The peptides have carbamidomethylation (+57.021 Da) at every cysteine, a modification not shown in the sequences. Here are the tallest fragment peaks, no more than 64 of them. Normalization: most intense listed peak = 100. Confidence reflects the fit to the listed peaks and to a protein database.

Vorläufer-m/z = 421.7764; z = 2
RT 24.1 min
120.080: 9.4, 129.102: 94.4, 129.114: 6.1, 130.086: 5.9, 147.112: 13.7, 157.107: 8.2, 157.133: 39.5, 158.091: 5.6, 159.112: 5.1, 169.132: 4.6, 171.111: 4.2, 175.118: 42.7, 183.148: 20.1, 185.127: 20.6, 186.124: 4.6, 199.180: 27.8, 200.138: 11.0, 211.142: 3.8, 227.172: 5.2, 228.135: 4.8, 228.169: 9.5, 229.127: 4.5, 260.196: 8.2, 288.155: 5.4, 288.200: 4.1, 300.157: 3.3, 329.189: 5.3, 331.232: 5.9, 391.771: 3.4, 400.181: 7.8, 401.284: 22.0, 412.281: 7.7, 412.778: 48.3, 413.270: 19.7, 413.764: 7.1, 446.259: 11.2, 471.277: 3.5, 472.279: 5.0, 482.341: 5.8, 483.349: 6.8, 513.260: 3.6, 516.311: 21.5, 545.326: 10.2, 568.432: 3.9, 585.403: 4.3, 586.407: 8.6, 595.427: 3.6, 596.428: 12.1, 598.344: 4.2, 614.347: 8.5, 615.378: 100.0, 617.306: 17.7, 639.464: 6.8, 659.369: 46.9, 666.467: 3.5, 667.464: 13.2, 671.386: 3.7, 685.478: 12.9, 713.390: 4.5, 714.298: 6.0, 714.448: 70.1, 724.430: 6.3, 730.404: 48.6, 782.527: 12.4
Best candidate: KVVDILR (confident, 99%)
Theoretical neutral mass: 841.5385 Da
Precursor error: -0.3 ppm
Bonds covered: 6 of 6
Precursor neutral mass: 841.538 Da
Order not fixed by the main ion series: none
What each peak is: 175.12 y1 | 288.20 y2 | 401.28 y3 | 516.31 y4 | 615.38 y5 | 714.45 y6 | 228.17 b2 | 157.11 y1-H2O | 158.09 y1-NH3 | 211.14 b2-NH3 | 129.11 R immonium

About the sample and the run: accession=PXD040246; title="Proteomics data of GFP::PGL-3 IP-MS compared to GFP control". Species sampled: Caenorhabditis elegans. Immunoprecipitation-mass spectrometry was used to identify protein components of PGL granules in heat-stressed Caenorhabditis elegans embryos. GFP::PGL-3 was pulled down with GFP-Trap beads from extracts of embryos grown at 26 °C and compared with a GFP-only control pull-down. Recorded for this sample: material: embryos; treatment: heat stress (26 °C); extract: GFP-Trap immunoprecipitation. Protein cleavage by trypsin. MS instrument: Orbitrap Exploris 480 | fragmentation: HCD.